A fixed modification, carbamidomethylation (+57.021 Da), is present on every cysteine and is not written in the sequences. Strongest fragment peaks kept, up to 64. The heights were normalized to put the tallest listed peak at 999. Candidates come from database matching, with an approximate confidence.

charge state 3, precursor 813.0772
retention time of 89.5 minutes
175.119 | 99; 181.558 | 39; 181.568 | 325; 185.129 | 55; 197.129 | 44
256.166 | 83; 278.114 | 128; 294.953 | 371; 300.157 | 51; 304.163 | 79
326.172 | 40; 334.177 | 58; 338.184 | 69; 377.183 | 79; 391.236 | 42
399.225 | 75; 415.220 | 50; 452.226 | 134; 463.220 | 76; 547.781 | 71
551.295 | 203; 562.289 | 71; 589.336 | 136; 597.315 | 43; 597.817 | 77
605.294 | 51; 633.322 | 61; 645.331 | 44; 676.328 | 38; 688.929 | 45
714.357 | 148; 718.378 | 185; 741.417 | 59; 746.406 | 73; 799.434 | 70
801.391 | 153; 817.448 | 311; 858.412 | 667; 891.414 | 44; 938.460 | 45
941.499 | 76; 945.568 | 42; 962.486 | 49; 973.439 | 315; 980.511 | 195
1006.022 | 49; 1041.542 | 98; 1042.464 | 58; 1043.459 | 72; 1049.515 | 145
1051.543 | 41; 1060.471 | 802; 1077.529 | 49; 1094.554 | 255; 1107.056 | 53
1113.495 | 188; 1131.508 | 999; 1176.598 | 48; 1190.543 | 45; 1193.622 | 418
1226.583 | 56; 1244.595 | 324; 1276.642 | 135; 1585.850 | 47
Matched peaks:
ion	m/z
y1 +R	175.119
y2 +Y	338.184
y3 +N	452.226
y4 +V	551.295
y5 +Y	714.357
y6 +S	801.391
y7 +G	858.412
y8 +D	973.439
y9 +S	1060.471
y10 +A	1131.508
y11 +I	1244.595
b3 +AAL	256.166
b5 +YK(ac)	589.336
b6 +E	718.378
b7 +V	817.448
b8 +Y	980.511
b9 +N	1094.554
b9++	547.781
b10 +V	1193.622
b10++	597.315
y9-H2O	1042.464
y10-H2O	1113.495
y11-H2O	1226.583
b7-H2O	799.434
b9-NH3	1077.529
b10-NH3	1176.598
AL internal	185.129
YN internal	278.114
K(ac)E internal	300.157
YK(ac) internal	334.177
VYN internal	377.183
K(ac)EV internal	399.225
YK(ac)E internal	463.220
YK(ac)EV internal	562.289
y9-H2O 13C	1043.459
Peptide: AALYK(ac)EVYNVIASDGSYVNYR [99%]
PTMs: acetylation on K5
Molecular formula: C111H165N27O35
Theoretical neutral mass: 2436.1961 Da
Precursor error: +5.6 ppm
Matched intensity: 75%
Backbone bonds with an ion: 17 of 20
Source protein: DNA-directed RNA polymerase II subunit RPB1 (RPO21, P04050)
Protein's organism: Saccharomyces cerevisiae
Measured neutral mass: 2436.210 Da
Order not shown by the fragments: A1-L3, Y4-K5

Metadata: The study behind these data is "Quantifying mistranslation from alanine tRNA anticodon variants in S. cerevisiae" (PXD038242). Sampled organism(s): Saccharomyces cerevisiae. Conditions of this sample: material: cells; medium: medium lacking leucine and uracil. The proteins underwent trypsin digestion. Tandem mass spectra were obtained on Orbitrap Eclipse by means of HCD fragmentation.